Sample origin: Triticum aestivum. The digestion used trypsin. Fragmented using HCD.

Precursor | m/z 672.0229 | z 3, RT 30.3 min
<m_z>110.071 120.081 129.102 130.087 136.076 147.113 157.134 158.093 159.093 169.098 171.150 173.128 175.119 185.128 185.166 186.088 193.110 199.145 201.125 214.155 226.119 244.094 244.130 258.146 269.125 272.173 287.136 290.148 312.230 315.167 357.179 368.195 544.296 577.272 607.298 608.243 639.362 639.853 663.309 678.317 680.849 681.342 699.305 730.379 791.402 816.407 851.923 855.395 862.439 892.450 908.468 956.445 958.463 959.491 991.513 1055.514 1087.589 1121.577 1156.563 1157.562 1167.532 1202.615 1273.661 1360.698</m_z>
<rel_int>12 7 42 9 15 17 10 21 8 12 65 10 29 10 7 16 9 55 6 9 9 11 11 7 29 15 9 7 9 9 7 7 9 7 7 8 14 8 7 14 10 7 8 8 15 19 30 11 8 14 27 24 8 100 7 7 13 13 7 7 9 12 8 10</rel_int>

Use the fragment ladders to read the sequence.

The precursor, m/z 672.0229 with charge state 3+, has neutral mass 2013.047 Da.

y-ion series, C-terminus onward, starting at 19.018 (water plus a proton):
y1 175.119: +156.101 = R
y ion 577.272: +402.153 = a gap (residues unknown)
y ion 678.317: +101.045 = T
y ion 791.402: +113.085 = L/I
y ion 862.439: +71.037 = A
y ion 959.491: +97.052 = P
y ion 1087.589: +128.098 = K
y ion 1202.615: +115.026 = D
y ion 1273.661: +71.046 = A
y ion 1360.698: +87.037 = S
Difference between MH+ and the last y ion: 653.36 = a gap (residues unknown)

b ions in order from the N-terminus, measured from a proton (1.007):
b2 199.145: +198.138 = maybe V + V
b3 312.230: +113.085 = L/I

Given the precursor mass, the b ion at 312.230 and the y ion at 1360.698 break bonds that are 342.13 apart: a gap (residues unknown)

Sequence with mass gaps: [198.138 Da]L[342.13 Da]SADKPALT[402.153 Da]R. Read L as L or I.

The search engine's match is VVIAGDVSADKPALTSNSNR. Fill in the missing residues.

198.138 = VV (calculated 198.137)
342.13 = AGDV (calculated 342.154)
402.153 = SNSN (calculated 402.150)
The whole peptide comes to 2013.049 Da, against 2013.047 measured.

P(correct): 0.99
Interpreted peaks:
157.134	internal IA-CO
158.093	y1-NH3
169.098	internal PA
171.150	a2
175.119	y1
185.128	internal IA
199.145	b2
244.094	internal AGD
244.130	internal DK
258.146	internal VSA
312.230	b3
315.167	internal ADK
357.179	internal IAGD
544.296	y10++
577.272	y5
678.317	y6
680.849	y13++
730.379	y14++
791.402	y7
816.407	y16++
851.923	y17++
862.439	y8
908.468	y18++
959.491	y9
1087.589	y10
1202.615	y11
1273.661	y12
1360.698	y13